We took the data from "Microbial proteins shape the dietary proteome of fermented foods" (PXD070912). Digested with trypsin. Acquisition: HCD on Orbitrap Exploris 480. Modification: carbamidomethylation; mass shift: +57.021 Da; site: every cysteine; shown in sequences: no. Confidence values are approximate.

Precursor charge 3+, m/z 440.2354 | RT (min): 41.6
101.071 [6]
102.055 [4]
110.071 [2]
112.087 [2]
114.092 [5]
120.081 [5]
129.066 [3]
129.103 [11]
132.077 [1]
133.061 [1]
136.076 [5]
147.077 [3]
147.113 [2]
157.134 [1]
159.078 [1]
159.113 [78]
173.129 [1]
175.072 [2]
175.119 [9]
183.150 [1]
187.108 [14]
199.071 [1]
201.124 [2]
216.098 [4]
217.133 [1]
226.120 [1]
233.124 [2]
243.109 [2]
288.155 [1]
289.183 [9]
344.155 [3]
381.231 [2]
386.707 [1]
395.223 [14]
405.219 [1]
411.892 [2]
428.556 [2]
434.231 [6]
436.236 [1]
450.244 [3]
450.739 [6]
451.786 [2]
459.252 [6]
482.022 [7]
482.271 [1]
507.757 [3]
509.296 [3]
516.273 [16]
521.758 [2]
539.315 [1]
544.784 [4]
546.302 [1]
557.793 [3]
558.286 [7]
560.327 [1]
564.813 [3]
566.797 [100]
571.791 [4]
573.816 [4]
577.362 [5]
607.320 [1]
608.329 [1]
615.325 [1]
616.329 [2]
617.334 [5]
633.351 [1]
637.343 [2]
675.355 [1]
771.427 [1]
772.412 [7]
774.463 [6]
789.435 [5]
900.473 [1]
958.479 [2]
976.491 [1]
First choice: SVTNQPDFVRR
Estimated confidence: 99%
Modifications: none
Elemental formula: C56H91N19O18
Precursor neutral mass: 1317.684 Da
Residues the ladder does not order: P6-D7, F8-R10
Peaks accounted for:
- 101.07: imm Q
- 112.09: imm R-NH3
- 120.08: imm F
- 159.11: a(2)
- 173.13: int. VT-CO
- 175.12: y(1)
- 187.11: b(2)
- 201.12: int. VT
- 216.10: int. TN
- 226.12: int. QP
- 243.11: int. NQ
- 288.16: b(3)
- 289.18: y(4)++
- 344.16: int. TNQ
- 386.71: y(6)-NH3++
- 395.22: y(6)++
- 434.23: precursor-H2O+++
- 450.24: y(7)-H2O++
- 450.74: y(7)-NH3++
- 459.25: y(7)++
- 507.76: y(8)-NH3++
- 516.27: y(8)++
- 557.79: y(9)-H2O++
- 558.29: y(9)-NH3++
- 560.33: y(4)-NH3
- 566.80: y(9)++
- 577.36: y(4)
- 615.33: int. PDFVR
- 616.33: y(10)++
- 675.36: y(5)-NH3
- 771.43: y(6)-H2O
- 772.41: y(6)-NH3
- 789.44: y(6)
- 900.47: y(7)-NH3